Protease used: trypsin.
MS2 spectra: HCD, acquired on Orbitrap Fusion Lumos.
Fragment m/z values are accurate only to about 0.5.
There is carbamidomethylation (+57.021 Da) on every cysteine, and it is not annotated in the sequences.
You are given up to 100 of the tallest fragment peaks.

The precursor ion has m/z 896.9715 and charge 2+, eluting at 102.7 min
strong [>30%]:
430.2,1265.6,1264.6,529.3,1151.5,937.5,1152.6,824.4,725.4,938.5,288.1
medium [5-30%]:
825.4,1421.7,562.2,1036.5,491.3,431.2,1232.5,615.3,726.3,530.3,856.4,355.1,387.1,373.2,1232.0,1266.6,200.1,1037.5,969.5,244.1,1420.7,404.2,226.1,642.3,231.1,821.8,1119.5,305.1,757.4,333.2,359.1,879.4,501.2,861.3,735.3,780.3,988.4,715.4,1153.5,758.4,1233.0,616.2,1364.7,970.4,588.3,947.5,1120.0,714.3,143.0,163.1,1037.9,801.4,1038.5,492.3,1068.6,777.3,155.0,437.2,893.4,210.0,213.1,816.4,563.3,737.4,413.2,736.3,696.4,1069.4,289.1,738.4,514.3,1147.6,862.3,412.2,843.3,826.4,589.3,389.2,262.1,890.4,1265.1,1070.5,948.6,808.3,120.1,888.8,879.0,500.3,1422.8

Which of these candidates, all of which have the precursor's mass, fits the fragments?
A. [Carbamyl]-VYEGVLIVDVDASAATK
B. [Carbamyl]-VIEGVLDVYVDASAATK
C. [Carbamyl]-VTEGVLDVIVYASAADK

C: [Carbamyl]-VTEGVLDVIVYASAADK.

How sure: probable, 90%
Explained peaks:
- y2, 262.1
- y3, 333.2
- y4, 404.2
- y5, 491.3
- y6, 562.2
- y7, 725.4
- y8, 824.4
- y9, 937.5
- y10, 1036.5
- y11, 1151.5
- y12, 1264.6
- y14, 1420.7
- b1, 143.0
- b2, 244.1
- b3, 373.2
- b4, 430.2
- b5, 529.3
- b6, 642.3
- b7, 757.4
- b8, 856.4
- b9, 969.5
- b10, 1068.6
- y4-NH3, 387.1
- b2-H2O, 226.1
- b3-H2O, 355.1
- b4-H2O, 412.2
- a5, 501.2
- b4 iso1, 431.2
- y5 iso1, 492.3
- b5 iso1, 530.3
- y6 iso1, 563.3
- y7 iso1, 726.3
- y8 iso1, 825.4
- y9 iso1, 938.5
- b9 iso1, 970.4
- y10 iso1, 1037.5
- y11 iso1, 1152.6